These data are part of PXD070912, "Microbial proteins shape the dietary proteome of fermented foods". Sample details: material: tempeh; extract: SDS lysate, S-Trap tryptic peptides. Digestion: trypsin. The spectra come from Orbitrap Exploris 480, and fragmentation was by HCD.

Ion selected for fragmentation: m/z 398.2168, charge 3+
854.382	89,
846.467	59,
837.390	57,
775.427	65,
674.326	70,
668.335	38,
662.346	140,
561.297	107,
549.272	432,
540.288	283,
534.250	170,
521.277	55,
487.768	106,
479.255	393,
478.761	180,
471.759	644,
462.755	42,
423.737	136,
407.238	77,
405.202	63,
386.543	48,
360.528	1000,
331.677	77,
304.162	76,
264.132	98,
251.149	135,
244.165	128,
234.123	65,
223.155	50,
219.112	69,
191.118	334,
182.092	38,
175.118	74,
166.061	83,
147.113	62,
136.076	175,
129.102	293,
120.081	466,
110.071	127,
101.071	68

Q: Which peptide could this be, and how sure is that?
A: AFQALKTEER (confidence 99%)

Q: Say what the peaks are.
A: 101.071 imm(Q) | 120.081 imm(F) | 175.118 y(1) | 191.118 a(2) | 219.112 b(2) | 304.162 y(2) | 331.677 y(5)++ | 423.737 y(7)++ | 478.761 y(8)-H2O++ | 479.255 y(8)-NH3++ | 487.768 y(8)++ | 534.250 y(4) | 561.297 y(9)++ | 662.346 y(5) | 775.427 y(6) | 846.467 y(7)

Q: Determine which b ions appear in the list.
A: b2.

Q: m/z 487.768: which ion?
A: m/z 487.768 = y(8)++; the last 8 residues (QALKTEER), charge 2+.

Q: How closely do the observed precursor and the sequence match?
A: Expected m/z 398.2155; deviation +3.2 ppm.

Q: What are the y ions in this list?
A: y1, y2, y4, y5, y6, y7, y8 and y9.